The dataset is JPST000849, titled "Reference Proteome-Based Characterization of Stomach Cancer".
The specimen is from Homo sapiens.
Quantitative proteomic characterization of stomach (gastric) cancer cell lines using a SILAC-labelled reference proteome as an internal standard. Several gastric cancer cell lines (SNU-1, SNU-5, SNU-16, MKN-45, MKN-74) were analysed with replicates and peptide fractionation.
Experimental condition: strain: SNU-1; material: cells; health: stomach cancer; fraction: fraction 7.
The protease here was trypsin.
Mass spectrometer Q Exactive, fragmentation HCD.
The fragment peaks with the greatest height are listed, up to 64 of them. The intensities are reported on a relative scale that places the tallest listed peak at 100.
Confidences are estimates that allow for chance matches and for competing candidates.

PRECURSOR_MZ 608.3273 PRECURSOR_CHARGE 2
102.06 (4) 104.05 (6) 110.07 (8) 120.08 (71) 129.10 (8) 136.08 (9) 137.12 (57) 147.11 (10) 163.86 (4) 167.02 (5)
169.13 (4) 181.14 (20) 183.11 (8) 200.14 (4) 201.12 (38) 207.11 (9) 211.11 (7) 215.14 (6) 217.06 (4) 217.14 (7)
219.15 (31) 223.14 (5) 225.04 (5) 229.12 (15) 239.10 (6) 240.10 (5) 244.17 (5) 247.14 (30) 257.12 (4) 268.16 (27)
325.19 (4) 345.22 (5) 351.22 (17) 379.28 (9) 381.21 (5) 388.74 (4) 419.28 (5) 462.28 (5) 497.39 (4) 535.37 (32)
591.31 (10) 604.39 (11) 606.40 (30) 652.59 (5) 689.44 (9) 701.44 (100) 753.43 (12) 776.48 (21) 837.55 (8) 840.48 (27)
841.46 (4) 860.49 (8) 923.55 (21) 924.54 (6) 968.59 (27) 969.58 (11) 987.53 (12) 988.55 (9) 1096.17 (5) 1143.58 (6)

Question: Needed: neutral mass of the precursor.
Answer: 1214.640 Da, from (m/z − 1.00728) × 2.

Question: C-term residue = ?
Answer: Arginine, R.

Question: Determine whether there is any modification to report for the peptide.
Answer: Yes, it is modified: oxidation on M5 and a heavy SILAC label on R11.

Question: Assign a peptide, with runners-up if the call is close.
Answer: {"EVFSM(ox)AGVVVR(+6)": "99%"}

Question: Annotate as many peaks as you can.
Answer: imm. F (120.08), a2 (201.12), y5 (535.37), y6 (606.40), y8 (840.48), y8-CH4SO (776.48), y1 (181.14), b2 (229.12), y9 (987.53), y7 (753.43), y3 (379.28), y7-CH4SO (689.44), b2-H2O (211.11), imm. M (104.05), a1 (102.06)

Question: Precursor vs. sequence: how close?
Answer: A theoretical m/z of 608.3285 puts the error at -2.0 ppm.

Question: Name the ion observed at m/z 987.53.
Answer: The signal at m/z 987.53 corresponds to y9, namely the last 9 residues (FSMAGVVVR), charge 1+.